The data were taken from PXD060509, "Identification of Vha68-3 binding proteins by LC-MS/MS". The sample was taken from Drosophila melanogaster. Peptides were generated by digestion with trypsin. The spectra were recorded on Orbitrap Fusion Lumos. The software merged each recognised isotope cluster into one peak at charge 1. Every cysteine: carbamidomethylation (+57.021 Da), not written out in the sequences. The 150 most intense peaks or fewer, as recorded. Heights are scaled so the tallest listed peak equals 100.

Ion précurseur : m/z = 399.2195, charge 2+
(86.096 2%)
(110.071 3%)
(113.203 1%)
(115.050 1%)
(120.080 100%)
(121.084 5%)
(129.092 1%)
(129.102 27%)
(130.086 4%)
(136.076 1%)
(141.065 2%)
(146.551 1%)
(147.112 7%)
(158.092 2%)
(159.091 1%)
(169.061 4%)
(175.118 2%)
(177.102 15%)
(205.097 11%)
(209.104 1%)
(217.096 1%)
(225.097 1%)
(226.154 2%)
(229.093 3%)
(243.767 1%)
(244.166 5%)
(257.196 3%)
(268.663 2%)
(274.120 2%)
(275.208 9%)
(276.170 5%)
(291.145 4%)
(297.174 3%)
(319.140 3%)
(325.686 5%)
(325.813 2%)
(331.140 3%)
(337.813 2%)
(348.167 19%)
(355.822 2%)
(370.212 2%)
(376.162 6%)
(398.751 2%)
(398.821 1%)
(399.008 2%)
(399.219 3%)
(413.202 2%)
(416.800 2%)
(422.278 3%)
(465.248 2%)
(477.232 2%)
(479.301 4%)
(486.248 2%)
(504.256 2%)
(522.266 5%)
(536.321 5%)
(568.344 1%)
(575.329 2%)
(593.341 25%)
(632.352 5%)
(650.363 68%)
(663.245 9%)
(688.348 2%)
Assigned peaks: 115.05 (internal-GG), 120.08 (imm. F), 121.08 (imm. F isotope), 129.10 (y1-H2O), 130.09 (y1-NH3), 147.11 (y1), 177.10 (a2), 205.10 (b2), 229.09 (internal-GGGG), 257.20 (y2-H2O), 268.66 (y5++), 275.21 (y2), 276.17 (internal-FK), 291.15 (a4), 297.17 (y6++), 319.14 (b4), 325.69 (y7++), 348.17 (a5), 376.16 (b5), 399.22 (parent++), 422.28 (y3), 479.30 (y4), 536.32 (y5), 593.34 (y6), 650.36 (y7)
Proposed peptide: FGGGGFKK
Match confidence: confident
Modified residues: none
Formula: C38H56N10O9
Precursor error: +1.6 ppm
Intensity explained: 80%
Bond coverage: 7 of 7
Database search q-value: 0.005
Protein's organism: Drosophila melanogaster
Observed mass: 796.424 Da
Order not shown by the fragments: none